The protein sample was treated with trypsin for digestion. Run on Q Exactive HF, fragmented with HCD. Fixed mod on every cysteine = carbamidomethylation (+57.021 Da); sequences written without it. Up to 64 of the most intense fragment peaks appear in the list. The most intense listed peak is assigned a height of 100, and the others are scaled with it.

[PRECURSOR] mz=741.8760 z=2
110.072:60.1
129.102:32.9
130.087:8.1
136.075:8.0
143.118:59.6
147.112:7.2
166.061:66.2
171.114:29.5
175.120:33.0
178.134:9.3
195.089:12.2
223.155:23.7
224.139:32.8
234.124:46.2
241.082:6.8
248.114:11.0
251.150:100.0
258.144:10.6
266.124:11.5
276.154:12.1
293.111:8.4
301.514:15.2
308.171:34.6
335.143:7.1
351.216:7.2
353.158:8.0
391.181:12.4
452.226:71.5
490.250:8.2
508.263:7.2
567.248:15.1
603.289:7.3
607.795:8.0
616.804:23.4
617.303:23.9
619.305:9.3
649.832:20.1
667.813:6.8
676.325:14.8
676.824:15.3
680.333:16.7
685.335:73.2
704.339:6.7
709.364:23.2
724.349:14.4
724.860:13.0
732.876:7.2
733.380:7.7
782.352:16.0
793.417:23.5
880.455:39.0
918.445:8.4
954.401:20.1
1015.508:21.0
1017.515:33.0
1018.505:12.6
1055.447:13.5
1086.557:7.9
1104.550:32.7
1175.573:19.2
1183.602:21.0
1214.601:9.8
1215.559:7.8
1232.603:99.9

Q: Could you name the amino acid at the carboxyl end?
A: Arginine, R.

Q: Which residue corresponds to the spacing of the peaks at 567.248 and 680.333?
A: Measured gap 113.085 versus residue mass 113.084: a match to leucine or isoleucine (L/I).

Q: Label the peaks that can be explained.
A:
- 175.120: y1
- 452.226: y3
- 567.248: y4
- 680.333: y5
- 793.417: y6
- 880.455: y7
- 1017.515: y8
- 1104.550: y9
- 1175.573: y10
- 1232.603: y11
- 616.804: y11(2+)
- 685.335: y12(2+)
- 251.150: b2
- 308.171: b3
- 603.289: b6
- 1214.601: y11-H2O
- 1215.559: y11-NH3
- 607.795: y11-H2O(2+)
- 676.325: y12-H2O(2+)
- 676.824: y12-NH3(2+)
- 223.155: a2
- 732.876: p-H2O(2+)
- 195.089: internal HG
- 266.124: internal HGA
- 353.158: internal HGAS
- 110.072: imm. H
- 136.075: imm. Y
- 617.303: y11(2+)+i
- 733.380: p-H2O(2+)+i

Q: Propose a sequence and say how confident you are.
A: IHGASHSLLDYNR (prob. 0.99)
Probably co-isolated: GIEETGDYEVDEK (2+, m/z 742.33): y1 147.112, b2 171.114, y2 276.154, y3 391.181, y4 490.250, y6 782.352, y8 954.401, y9 1055.447